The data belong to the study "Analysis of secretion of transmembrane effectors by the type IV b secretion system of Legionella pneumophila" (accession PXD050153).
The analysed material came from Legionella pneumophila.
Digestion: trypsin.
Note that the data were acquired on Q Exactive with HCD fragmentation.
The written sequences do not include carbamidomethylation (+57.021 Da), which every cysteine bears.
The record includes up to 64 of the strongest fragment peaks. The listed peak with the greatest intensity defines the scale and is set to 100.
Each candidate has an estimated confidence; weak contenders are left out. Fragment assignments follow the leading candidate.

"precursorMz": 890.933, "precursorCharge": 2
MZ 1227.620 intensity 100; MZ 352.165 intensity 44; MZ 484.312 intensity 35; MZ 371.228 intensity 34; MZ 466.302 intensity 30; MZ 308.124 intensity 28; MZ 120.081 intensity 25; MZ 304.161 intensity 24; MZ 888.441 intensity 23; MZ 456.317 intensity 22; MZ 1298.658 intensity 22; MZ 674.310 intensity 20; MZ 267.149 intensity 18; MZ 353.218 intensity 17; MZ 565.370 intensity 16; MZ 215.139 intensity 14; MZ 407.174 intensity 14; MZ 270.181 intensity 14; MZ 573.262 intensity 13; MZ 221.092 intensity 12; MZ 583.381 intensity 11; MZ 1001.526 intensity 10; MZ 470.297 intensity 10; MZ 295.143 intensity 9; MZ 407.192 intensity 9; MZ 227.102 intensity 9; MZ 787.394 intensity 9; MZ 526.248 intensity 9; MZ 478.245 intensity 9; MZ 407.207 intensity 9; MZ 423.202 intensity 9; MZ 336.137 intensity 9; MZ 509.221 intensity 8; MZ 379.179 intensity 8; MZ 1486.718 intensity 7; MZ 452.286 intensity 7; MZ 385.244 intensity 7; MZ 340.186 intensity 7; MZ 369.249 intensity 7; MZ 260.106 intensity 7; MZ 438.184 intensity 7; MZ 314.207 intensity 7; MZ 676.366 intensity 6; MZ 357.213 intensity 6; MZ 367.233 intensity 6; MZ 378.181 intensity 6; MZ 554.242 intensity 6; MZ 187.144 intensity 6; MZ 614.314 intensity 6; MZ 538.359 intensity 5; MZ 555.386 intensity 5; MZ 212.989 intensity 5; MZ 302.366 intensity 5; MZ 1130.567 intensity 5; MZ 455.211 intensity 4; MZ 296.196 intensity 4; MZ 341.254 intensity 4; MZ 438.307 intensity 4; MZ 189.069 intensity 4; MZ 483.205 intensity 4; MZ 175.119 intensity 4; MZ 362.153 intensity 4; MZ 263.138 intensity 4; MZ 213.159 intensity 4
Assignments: 1227.620 y11; 352.165 b3; 120.081 imm F; 304.161 y2; 888.441 y8; 1298.658 y12; 674.310 y6; 267.149 a2; 215.139 int. IT; 407.174 int. FGMA; 573.262 y5; 1001.526 y9; 295.143 b2; 227.102 int. PE; 787.394 y7; 526.248 a5; 336.137 int. FGM; 1486.718 y14; 340.186 int. PEI; 260.106 int. GMA; 554.242 b5; 187.144 int. IT-CO; 614.314 y11^2; 1130.567 y10; 455.211 a4; 189.069 int. GM; 483.205 b4; 175.119 y1
Plausible peptides:
  FFGMAPEITITGPDER [very high]
PTMs: none
Formula: C80H121N19O25S
Share of listed intensity explained: 53%
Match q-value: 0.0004
Measured neutral mass: 1779.851 Da
Order not shown by the fragments: G12-D14